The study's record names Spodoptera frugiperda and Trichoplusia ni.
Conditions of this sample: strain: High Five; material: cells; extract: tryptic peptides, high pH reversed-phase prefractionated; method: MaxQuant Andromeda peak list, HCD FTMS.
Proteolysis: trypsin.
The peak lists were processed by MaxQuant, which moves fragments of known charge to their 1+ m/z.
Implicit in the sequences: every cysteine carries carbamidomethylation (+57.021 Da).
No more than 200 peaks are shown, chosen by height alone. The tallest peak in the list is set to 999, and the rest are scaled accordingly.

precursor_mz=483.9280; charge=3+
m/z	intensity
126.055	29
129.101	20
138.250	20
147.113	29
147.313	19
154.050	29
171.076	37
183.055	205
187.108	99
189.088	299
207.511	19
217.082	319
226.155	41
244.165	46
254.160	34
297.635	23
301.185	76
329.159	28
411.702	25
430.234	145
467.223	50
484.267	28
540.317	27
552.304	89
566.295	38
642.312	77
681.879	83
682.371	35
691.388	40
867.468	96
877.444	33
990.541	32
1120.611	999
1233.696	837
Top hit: SELPRPKPDEGPK (99%)
Formula: C63H104N18O21
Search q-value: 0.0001
Source protein: G-protein-signaling modulator 2 (LOC113504072, A0A7E5WP89)
Stretches of unproven order: P4-R5, P6-K7, P8-D9
Peak labels: 129.101 = y1-H2O, 147.113 = y1, 189.088 = a2, 217.082 = b2, 226.155 = y2-H2O, 244.165 = y2, 254.160 = int. PR, 301.185 = y3, 430.234 = y4, 552.304 = y10-NH3 2+, 566.295 = b5-NH3, 642.312 = y6, 681.879 = y12 2+, 691.388 = int. PRPKPD, 867.468 = y8, 1120.611 = y10, 1233.696 = y11